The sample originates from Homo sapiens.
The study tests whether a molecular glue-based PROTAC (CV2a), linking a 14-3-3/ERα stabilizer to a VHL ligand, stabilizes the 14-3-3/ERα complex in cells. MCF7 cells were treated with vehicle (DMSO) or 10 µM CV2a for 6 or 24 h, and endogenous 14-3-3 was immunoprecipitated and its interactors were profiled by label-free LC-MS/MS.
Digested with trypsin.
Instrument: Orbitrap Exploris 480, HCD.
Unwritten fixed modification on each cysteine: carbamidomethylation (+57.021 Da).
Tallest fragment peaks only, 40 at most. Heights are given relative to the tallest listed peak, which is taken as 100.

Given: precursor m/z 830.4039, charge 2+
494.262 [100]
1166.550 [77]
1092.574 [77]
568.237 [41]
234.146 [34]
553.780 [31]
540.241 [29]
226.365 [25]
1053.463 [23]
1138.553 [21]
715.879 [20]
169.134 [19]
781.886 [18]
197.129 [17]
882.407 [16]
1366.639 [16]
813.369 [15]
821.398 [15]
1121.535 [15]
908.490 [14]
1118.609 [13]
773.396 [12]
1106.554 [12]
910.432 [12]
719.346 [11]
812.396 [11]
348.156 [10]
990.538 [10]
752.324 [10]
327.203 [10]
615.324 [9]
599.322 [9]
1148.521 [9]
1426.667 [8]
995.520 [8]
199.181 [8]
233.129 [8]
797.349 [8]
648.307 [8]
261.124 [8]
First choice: ATEEHPSPFGIPYSK
Match confidence: very high, 99%
Alternative assignments: none in contention
PTMs: none; Formula: C76H110N18O24; Theoretical neutral mass: 1658.7940 Da; Matched intensity: 61%; Backbone bonds with an ion: 7 of 14; Protein match: Protein FAM83G (FAM83G, A6ND36); Protein positions: 775-789; Species: Homo sapiens; Neutral mass: 1658.793 Da
Identified fragments: 494.262 -> y4, 1166.550 -> b11, 1092.574 -> y10, 568.237 -> b5, 234.146 -> y2, 540.241 -> a5, 1053.463 -> b10, 1138.553 -> a11, 821.398 -> parent-H2O²⁺, 908.490 -> y8, 348.156 -> internal PYS, 752.324 -> b7, 615.324 -> y11²⁺, 599.322 -> internal PSPFGI, 1426.667 -> b13, 995.520 -> y9, 233.129 -> internal PY-CO, 261.124 -> internal PY